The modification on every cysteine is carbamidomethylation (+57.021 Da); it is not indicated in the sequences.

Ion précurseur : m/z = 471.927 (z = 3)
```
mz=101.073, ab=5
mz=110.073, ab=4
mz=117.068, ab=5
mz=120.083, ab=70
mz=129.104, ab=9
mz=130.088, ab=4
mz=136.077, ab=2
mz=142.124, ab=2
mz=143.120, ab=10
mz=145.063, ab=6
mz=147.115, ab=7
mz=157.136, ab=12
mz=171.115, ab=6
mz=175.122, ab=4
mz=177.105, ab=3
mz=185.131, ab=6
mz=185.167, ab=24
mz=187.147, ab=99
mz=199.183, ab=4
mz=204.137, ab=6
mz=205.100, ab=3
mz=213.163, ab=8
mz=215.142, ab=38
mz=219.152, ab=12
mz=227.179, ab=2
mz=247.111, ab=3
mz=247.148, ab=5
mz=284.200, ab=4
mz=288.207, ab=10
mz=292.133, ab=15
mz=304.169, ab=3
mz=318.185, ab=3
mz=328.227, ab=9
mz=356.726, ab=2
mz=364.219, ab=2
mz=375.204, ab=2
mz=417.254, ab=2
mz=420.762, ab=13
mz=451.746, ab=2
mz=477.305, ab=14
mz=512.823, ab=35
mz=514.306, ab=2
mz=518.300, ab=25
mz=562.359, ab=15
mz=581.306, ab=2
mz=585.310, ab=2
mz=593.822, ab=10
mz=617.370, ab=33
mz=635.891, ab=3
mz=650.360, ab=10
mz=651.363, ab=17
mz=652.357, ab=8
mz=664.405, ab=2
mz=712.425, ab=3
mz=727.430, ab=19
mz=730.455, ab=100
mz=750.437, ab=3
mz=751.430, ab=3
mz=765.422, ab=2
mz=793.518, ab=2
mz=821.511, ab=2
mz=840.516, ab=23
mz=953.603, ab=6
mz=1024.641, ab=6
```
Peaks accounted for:
120.083 → Imm-F
650.360 → y12^2+
593.822 → y11^2+
129.104 → y1-18
147.115 → y1
130.088 → y1-17
110.073 → Imm-H
765.422 → y7
581.306 → y5
451.746 → y8^2+
585.310 → y11-17^2+
Proposed peptides:
* GGIGLNHIAFGTEK (90%)
Modifications: none
Matched intensity: 16%
Backbone bonds with an ion: 6 of 13
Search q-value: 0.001
Protein: VOC family protein (RAK27_01875, A0AAW9JQ17)
Protein positions: 64-77
Protein's organism: Carnobacterium maltaromaticum
Neutral mass: 1412.759 Da
Likely co-fragmented peptide: TILVTEIR (2+, m/z 472.80): y1 175.122, b2 215.142, y2 288.207, b3 328.227, y3 417.254, y4 518.300, y5 617.370, y6 730.455

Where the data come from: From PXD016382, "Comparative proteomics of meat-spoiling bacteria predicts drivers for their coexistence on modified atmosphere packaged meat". Sample details: material: bacterial cells; medium: meat simulation medium; time: exponential growth phase. The protein sample was treated with trypsin for digestion. Fragment spectra were generated by HCD and measured on Q Exactive HF-X.